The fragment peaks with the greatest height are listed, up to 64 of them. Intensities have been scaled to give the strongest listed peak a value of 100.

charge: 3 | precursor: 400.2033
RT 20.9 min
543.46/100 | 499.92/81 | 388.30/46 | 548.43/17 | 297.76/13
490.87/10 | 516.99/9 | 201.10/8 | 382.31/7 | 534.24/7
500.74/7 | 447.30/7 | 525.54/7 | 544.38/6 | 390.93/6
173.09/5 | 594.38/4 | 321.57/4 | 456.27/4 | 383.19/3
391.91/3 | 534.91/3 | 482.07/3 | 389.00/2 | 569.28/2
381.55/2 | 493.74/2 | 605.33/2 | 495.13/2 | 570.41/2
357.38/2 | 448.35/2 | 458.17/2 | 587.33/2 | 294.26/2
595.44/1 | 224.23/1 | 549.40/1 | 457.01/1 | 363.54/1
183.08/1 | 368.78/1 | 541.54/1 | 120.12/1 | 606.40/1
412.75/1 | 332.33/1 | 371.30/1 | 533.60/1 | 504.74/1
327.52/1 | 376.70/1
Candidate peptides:
1. ISSSTEFN[Deamidated]GKK (firm)
Precursor mass error: +0.3 ppm | Share of listed intensity explained: 58% | Bonds covered: 5 of 10 | Protein: Flagellin (fliC, Q18CX7) | Protein's organism: Clostridioides difficile | Precursor neutral mass: 1197.588 Da | Residues the ladder does not order: S4-E6, N8-K11
Ions assigned:
173.09 → a2
201.10 → b2
297.76 → y5²⁺
447.30 → y4
448.35 → y4 iso1
456.27 → y8²⁺
490.87 → y9-H2O²⁺
499.92 → y9²⁺
543.46 → y10²⁺
594.38 → y5
595.44 → y5 iso1

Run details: Organism of origin: Clostridioides difficile 050-P50-2011. The protease used was trypsin. Instrument used: LTQ Orbitrap Elite. Fragmentation used: CID. Fragment masses are of low resolution, good to about 0.5 m/z.